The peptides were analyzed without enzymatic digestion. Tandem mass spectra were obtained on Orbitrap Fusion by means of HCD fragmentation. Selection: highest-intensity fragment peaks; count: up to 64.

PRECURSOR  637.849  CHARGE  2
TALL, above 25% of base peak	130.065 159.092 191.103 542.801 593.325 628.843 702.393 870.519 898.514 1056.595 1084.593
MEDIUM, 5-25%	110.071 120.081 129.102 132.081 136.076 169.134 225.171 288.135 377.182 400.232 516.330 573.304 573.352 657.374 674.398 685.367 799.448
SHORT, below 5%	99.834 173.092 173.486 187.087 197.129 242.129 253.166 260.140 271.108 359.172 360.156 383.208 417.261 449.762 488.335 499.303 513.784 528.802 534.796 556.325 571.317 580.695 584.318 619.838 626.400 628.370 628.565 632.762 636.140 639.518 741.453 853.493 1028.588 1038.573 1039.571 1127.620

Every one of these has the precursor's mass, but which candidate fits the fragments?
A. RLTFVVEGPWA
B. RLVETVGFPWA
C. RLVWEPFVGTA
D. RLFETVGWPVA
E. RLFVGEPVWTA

E. Matched b and y ions: 1 for A, 1 for B, 4 for C, 2 for D and 14 for E.

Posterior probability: 99%
Peak identities: y2 +TA = 191.10; y3 +W = 377.18; y5 +PV = 573.30; b3 +RLF = 417.26; b4 +V = 516.33; b5 +G = 573.35; b6 +E = 702.39; b7 +P = 799.45; b7²⁺ = 400.23; b8 +V = 898.51; b8²⁺ = 449.76; b9 +W = 1084.59; b9²⁺ = 542.80; b10²⁺ +T = 593.33; y2-H2O = 173.09; y3-H2O = 359.17; b2-NH3 = 253.17; b4-NH3 = 499.30; b5-NH3 = 556.33; b6-NH3 = 685.37; b10-H2O²⁺ = 584.32; a4 = 488.34; a6 = 674.40; a8 = 870.52; a9 = 1056.60; precursor-H2O²⁺ = 628.84; internal-PV-CO = 169.13; internal-PV = 197.13; internal-WT-CO = 260.14; internal-WT = 288.14; internal-PVW = 383.21; imm F = 120.08; imm W = 159.09